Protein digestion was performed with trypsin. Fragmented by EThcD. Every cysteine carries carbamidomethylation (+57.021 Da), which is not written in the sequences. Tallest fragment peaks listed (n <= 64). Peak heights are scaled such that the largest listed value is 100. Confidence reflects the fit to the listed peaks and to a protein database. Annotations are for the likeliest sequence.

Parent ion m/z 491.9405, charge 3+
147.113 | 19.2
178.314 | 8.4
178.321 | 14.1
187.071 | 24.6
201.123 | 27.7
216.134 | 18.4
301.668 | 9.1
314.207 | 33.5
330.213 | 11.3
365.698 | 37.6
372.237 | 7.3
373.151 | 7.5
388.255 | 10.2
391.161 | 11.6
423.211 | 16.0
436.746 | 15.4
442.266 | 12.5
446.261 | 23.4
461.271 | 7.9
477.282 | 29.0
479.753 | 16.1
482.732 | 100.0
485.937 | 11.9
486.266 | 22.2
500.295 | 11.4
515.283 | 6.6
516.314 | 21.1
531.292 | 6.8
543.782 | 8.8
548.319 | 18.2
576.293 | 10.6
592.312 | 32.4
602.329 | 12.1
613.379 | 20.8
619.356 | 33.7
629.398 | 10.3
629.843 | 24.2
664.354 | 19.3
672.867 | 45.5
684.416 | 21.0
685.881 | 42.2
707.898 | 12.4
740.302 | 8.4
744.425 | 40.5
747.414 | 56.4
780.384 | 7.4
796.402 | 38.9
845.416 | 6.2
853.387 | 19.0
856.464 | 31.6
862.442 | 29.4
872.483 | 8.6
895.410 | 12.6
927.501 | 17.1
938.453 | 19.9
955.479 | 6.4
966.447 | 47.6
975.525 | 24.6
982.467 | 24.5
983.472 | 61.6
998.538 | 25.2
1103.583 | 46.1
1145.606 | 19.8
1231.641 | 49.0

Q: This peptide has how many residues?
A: It contains 13 residues.

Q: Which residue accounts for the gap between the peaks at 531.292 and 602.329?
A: Spacing 71.037 -> alanine (A), residue mass 71.037.

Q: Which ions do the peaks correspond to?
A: 147.113 [y1]; 388.255 [y3]; 516.314 [y4]; 629.398 [y5]; 744.425 [y6]; 872.483 [y7]; 436.746 [y7^2]; 629.843 [y11^2]; 372.237 [z3]; 500.295 [z4]; 613.379 [z5]; 856.464 [z7]; 927.501 [z8]; 998.538 [z9]; 1145.606 [z10]; 685.881 [z12^2]; 216.134 [b2]; 531.292 [b5]; 602.329 [b6]; 301.668 [b6^2]; 365.698 [b7^2]; 845.416 [b8]; 423.211 [b8^2]; 479.753 [b9^2]; 543.782 [b10^2]; 664.354 [b12^2]; 330.213 [c3]; 477.282 [c4]; 548.319 [c5]; 619.356 [c6]; 747.414 [c7]; 862.442 [c8]; 975.525 [c9]; 1103.583 [c10]; 1231.641 [c11]; 672.867 [c12^2]; 485.937 [parent-H2O^3]; 486.266 [parent-NH3^3]

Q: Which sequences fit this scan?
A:
* SKPFAAQDLQQLK (99%)
Probably mixed in: ADGFMNSLK (2+), giving 187.071 [b2]; 391.161 [b4]; 461.271 [y4]; 592.312 [y5]; 796.402 [y7]